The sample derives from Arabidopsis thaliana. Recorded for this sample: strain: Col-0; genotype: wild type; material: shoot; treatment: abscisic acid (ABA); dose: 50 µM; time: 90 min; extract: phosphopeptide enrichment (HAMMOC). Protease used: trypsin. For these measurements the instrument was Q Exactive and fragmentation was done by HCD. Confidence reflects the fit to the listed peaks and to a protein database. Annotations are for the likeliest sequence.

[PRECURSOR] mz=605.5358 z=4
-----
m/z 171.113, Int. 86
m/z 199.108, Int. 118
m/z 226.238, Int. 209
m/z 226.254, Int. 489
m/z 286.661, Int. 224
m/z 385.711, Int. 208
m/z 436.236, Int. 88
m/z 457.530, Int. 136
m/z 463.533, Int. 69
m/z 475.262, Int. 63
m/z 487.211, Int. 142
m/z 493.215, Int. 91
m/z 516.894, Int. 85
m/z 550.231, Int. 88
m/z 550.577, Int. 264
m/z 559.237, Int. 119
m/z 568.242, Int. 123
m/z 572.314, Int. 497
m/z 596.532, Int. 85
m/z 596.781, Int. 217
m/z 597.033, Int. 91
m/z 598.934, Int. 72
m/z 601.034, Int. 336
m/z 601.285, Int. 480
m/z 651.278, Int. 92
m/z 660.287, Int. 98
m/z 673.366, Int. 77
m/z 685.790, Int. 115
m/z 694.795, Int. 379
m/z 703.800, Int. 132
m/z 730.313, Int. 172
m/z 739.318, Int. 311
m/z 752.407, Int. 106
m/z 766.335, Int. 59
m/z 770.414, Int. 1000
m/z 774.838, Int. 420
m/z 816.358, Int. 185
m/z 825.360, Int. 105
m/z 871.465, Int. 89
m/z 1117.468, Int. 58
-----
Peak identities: y5 (475.262), y6 +P (572.314), y6++ (286.661), y7 +T (673.366), y8 +P (770.414), y8++ (385.711), y9 +T (871.465), y9++ (436.236), b10++ (568.242), b12++ +PS (660.287), b13++ +S (703.800), b14++ +A (739.318), b14+++ (493.215), b15++ +A (774.838), b15+++ (516.894), b16++ +T (825.360), b16+++ (550.577), y8-H2O (752.407), b10-H2O (1117.468), b10-H2O++ (559.237), b12-H2O++ (651.278), b13-H2O++ (694.795), b14-H2O++ (730.313), b16-H2O++ (816.358), precursor-H2O++++ (601.034), precursor-NH3++++ (601.285), internal-TP-CO (171.113), internal-TP (199.108)
Matches:
- HSHHHHSSSTPSSAATPTPTAGAR [90%]
Chemical formula: C99H151N37O35 | Calculated monoisotopic mass: 2418.1173 Da | Precursor error: -1.3 ppm | Bonds covered: 9 of 23 | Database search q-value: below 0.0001 | Measured neutral mass: 2418.114 Da | Residues whose order the peaks leave open: H1-T10, P11-S12, T20-R24